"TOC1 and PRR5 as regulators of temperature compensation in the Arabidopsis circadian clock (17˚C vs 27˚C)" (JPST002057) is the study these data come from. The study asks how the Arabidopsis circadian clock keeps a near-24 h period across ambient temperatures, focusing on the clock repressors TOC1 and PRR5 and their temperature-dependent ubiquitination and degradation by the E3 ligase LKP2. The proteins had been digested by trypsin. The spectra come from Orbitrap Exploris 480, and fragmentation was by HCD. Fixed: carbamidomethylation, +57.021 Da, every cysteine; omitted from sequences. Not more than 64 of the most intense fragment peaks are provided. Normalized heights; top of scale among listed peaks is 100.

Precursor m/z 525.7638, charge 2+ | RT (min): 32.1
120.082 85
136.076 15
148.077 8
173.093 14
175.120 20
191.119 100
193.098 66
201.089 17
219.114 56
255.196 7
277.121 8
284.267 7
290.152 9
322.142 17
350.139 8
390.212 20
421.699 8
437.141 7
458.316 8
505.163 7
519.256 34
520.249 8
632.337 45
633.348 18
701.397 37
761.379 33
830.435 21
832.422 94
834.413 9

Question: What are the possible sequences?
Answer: {"AFAELESQR": "99%"}

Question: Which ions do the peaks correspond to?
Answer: 120.082 [Imm-F] | 173.093 [internal-AE-CO] | 175.120 [y1+] | 191.119 [a2+] | 201.089 [internal-AE] | 219.114 [b2+] | 290.152 [b3+] | 390.212 [y3+] | 519.256 [y4+] | 632.337 [y5+] | 761.379 [y6+] | 832.422 [y7+]

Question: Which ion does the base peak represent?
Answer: m/z 191.119: a2+, the first 2 residues (AF), charge 1+, minus CO.

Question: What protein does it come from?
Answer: FRIGIDA-like protein 3 (FRL3, Q67ZB3), residues 24 to 32 (other genes whose proteins hold it: 3).

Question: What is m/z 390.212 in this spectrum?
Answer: m/z 390.212 corresponds to y3+, i.e. the last 3 residues (SQR), charge 1+.

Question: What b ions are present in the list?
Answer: b2 and b3.